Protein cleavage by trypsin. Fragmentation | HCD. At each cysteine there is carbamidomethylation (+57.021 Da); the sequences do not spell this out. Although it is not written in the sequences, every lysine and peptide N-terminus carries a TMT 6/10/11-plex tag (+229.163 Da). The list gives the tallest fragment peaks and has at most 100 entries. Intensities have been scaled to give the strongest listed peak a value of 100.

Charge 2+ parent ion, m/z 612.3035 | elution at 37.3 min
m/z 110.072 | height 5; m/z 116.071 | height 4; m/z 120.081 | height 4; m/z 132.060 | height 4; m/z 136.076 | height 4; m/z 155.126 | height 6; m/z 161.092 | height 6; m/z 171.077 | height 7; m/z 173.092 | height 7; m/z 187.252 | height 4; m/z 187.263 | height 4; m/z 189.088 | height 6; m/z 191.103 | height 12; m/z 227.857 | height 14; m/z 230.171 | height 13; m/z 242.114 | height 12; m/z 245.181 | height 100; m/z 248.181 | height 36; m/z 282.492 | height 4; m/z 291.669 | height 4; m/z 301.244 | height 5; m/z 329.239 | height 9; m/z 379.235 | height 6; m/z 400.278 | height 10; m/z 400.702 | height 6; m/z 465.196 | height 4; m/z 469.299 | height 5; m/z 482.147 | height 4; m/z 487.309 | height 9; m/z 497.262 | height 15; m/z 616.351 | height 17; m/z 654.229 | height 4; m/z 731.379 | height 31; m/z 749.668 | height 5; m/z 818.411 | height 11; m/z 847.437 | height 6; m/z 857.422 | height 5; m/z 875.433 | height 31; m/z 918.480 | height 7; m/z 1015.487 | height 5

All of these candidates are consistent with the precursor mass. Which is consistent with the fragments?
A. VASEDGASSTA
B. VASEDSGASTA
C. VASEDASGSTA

VASEDSGASTA, listed as B. b and y ions matched in the spectrum: 6 for A, 8 for B and 6 for C.

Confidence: 0.99
Marked peaks: y2-H2O 173.092; y2 191.103; whole tag 230.171; a1 301.244; b1 329.239; b2 400.278; b3-H2O 469.299; b3 487.309; b4 616.351; b5 731.379; b6 818.411; a7 847.437; b7-H2O 857.422; b7 875.433; b9-H2O 1015.487